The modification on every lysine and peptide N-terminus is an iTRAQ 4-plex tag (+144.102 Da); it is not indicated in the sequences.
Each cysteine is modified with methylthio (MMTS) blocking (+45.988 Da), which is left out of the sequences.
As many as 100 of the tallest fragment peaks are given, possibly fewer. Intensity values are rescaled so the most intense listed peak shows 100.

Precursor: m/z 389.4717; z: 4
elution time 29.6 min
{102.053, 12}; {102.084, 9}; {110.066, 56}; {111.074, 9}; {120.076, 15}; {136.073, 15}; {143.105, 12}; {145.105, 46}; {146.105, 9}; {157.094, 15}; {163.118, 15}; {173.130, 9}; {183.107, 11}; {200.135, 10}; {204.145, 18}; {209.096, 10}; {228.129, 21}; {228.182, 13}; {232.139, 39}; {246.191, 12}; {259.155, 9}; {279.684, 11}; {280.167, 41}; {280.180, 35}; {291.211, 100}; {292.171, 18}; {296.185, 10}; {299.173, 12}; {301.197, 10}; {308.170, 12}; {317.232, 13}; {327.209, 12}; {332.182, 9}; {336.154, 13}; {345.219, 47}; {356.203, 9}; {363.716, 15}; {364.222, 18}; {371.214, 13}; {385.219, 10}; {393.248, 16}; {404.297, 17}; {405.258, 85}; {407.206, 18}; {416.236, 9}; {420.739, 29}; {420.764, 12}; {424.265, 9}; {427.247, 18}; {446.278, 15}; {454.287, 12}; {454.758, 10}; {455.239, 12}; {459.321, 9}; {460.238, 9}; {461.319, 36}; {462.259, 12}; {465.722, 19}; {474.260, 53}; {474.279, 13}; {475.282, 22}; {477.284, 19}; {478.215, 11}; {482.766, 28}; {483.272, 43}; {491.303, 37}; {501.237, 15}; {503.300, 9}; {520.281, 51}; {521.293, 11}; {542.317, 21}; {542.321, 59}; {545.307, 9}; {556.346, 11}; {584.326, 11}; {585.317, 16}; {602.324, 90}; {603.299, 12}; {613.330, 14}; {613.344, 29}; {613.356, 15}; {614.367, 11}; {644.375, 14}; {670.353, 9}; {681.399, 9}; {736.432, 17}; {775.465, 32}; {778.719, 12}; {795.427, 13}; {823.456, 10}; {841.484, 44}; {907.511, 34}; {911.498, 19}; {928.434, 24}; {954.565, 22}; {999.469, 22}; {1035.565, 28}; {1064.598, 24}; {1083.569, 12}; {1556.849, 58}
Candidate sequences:
1. SLEQLNIAHNK | very high
Chemical formula: C62[13C]6H115N19[15N]2O20
Calculated monoisotopic mass: 1553.8769 Da
Precursor error: -12.3 ppm
Matched intensity: 30%
Bond coverage: 10 of 10
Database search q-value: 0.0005
Order not fixed by the main ion series: none
Labelled peaks: y1+ at 291.211 | y2+ at 405.258 | y3+ at 542.317 | y4+ at 613.356 | y5++ at 363.716 | y6++ at 420.739 | y7++ at 477.284 | b1+ at 232.139 | b2+ at 345.219 | b3+ at 474.260 | b4+ at 602.324 | y6-NH3+ at 823.456 | y8-NH3+ at 1064.598 | b2-H2O+ at 327.209 | b4-H2O+ at 584.326 | a1+ at 204.145 | a2+ at 317.232 | a3+ at 446.278 | precursor-NH3++++ at 385.219 | immonium E at 102.053

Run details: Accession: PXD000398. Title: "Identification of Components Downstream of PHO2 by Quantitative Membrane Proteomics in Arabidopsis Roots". Organism(s): Arabidopsis thaliana. Experimental condition: material: root; fraction: SCX fraction 48. Proteolysis was carried out with trypsin. MS/MS acquired on TripleTOF 5600.